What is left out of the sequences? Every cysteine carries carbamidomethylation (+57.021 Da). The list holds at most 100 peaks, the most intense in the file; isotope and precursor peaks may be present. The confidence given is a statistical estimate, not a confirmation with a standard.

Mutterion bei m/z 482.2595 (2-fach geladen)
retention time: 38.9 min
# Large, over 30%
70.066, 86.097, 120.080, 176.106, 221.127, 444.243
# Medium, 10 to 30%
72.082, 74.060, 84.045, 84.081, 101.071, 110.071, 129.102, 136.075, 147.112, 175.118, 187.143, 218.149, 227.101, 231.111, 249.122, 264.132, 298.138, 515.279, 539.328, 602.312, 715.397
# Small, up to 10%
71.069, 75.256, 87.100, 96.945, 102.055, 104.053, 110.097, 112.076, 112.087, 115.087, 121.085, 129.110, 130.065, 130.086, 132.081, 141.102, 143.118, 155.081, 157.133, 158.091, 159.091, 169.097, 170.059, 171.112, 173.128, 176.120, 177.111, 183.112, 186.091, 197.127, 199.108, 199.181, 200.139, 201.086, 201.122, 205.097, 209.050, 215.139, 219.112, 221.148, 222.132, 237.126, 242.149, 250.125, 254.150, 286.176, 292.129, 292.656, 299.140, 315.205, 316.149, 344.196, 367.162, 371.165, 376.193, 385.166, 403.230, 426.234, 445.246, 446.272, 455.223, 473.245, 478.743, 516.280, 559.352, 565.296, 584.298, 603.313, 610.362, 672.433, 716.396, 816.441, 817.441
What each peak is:
m/z 147.112: y1+ +K
m/z 218.149: y2+ +A
m/z 444.243: y4+ +PE
m/z 515.279: y5+ +A
m/z 602.312: y6+ +S
m/z 715.397: y7+ +L
m/z 816.441: y8+ +T
m/z 249.122: b2+ +FT
m/z 129.102: y1-H2O+
m/z 130.086: y1-NH3+
m/z 200.139: y2-H2O+
m/z 201.122: y2-NH3+
m/z 426.234: y4-H2O+
m/z 584.298: y6-H2O+
m/z 292.656: y6-H2O++
m/z 231.111: b2-H2O+
m/z 344.196: b3-H2O+
m/z 221.127: a2+
m/z 141.102: internal AP-CO
m/z 169.097: internal AP
m/z 187.143: internal TL-CO
m/z 197.127: internal TL-H2O
m/z 199.108: internal PE-CO
m/z 201.086: internal EA
m/z 215.139: internal TL
m/z 227.101: internal PE
m/z 298.138: internal APE
m/z 385.166: internal SAPE
m/z 70.066: Imm-P
m/z 74.060: Imm-T
m/z 84.045: Imm-E-H2O
m/z 84.081: Imm-K-NH3
m/z 86.097: Imm-L/I
m/z 102.055: Imm-E
m/z 120.080: Imm-F
m/z 71.069: Imm-P isotope
m/z 87.100: Imm-L/I isotope
m/z 121.085: Imm-F isotope
m/z 222.132: a2+ isotope
m/z 250.125: b2+ isotope
m/z 299.140: internal APE isotope
m/z 445.246: y4+ isotope
m/z 516.280: y5+ isotope
m/z 603.313: y6+ isotope
m/z 716.396: y7+ isotope
m/z 817.441: y8+ isotope
Plausible peptides:
1. FTLSAPEAK	0.99
Mods: none | Formula: C44H70N10O14 | Calculated mass: 962.5073 Da | Mass error: -3.0 ppm | Explained intensity: 67% | Backbone bonds with an ion: 7 of 8 | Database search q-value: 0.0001 | Protein match: Putative Glycosyl hydrolase, family 13 (NITMOv2_1022, A0A0K2G9C5) | Location: 43-51 | Species: Nitrospira moscoviensis | Neutral mass: 962.504 Da

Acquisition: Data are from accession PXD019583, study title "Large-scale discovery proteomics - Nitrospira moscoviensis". Sample origin: Nitrospira moscoviensis. Sample conditions: run type: fraction series; strain: M-1; genome: NZ_CP011801.1; material: cells; medium: NOB mineral salts medium with nitrite; setting: membrane bioreactor, steady state; extract: soluble protein fraction, high pH reversed-phase fractionated; fraction: high pH fraction 4. The digesting enzyme was trypsin. The measurements were made on Q Exactive.